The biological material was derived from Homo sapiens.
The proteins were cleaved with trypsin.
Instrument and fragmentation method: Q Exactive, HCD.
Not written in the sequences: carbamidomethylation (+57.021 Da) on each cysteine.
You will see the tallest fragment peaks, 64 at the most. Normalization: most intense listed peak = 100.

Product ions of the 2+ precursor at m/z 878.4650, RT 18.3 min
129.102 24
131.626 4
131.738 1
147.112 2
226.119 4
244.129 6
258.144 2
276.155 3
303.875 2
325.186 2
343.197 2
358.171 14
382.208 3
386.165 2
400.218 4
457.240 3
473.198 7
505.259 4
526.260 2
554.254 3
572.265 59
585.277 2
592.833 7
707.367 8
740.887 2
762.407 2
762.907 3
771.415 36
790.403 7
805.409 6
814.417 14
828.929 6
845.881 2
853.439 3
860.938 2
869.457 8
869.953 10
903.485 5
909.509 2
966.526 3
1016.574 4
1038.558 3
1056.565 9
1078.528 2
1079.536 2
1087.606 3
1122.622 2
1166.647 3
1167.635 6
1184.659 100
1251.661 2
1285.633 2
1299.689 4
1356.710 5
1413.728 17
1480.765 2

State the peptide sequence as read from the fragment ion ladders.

Converting the precursor at m/z 878.4650 (2+) to neutral mass gives 1754.915 Da.

y series from the C-terminal end, starting value H2O + H+ (19.018):
y1 147.112: +128.094 = K
y2 276.155: +129.043 = E
y4 505.259: +229.104 = possibly Q + T (order not shown)
y6 790.403: +285.144 = possibly E + R, or V + W (order not shown)
y7 903.485: +113.082 = L/I
y8 1016.574: +113.089 = L/I
y9 1087.606: +71.032 = A
y10 1184.659: +97.053 = P
y11 1299.689: +115.030 = D
y12 1356.710: +57.021 = G
y13 1413.728: +57.018 = G
Spacing between the final y ion and MH+: 342.19 = possibly R + W (order not shown)

The b series goes from the N-terminus, and its starting value is a proton (1.007):
b? 343.197: +342.190 = possibly R + W (order not shown)
b? 400.218: +57.021 = G
b? 457.240: +57.022 = G
b? 572.265: +115.025 = D
b? 853.439: +281.174 = a stretch that the mass alone does not identify
b? 966.526: +113.087 = L/I
b? 1122.622: +156.096 = R
b? 1251.661: +129.039 = E
b? 1480.765: +229.104 = possibly Q + T (order not shown)
Step from the last b ion to MH+ less water: 257.15 = possibly E + K, or R + T (order not shown)

Putting the steps together: [342.190 Da]GGDPALLRE[229.104 Da]EK. This is not a full sequence. L is written for L/I.

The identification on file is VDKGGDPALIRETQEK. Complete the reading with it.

342.190 Da is VDK, whose residues add up to 342.190.
229.104 Da is TQ, whose residues add up to 229.106.
Total: 1754.916 Da calculated, 1754.915 Da from the precursor.

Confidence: 99%
Ion assignments: y1 at 147.112, y2 at 276.155, y4 at 505.259, y6 at 790.403, y7 at 903.485, y8 at 1016.574, y9 at 1087.606, y10 at 1184.659, y10^2 at 592.833, y11 at 1299.689, y12 at 1356.710, y13 at 1413.728, y13^2 at 707.367, y14^2 at 771.415, y15^2 at 828.929, b3 at 343.197, b4 at 400.218, b5 at 457.240, b6 at 572.265, b9 at 853.439, b10 at 966.526, b11 at 1122.622, b12 at 1251.661, b14 at 1480.765, b14^2 at 740.887, b15^2 at 805.409, y1-H2O at 129.102, y2-H2O at 258.144, y10-H2O at 1166.647, y10-NH3 at 1167.635, y14-H2O^2 at 762.407, y14-NH3^2 at 762.907, b3-H2O at 325.186, b4-H2O at 382.208, b6-H2O at 554.254, parent-H2O^2 at 869.457, parent-NH3^2 at 869.953, internal DK at 244.129, internal DKGG at 358.171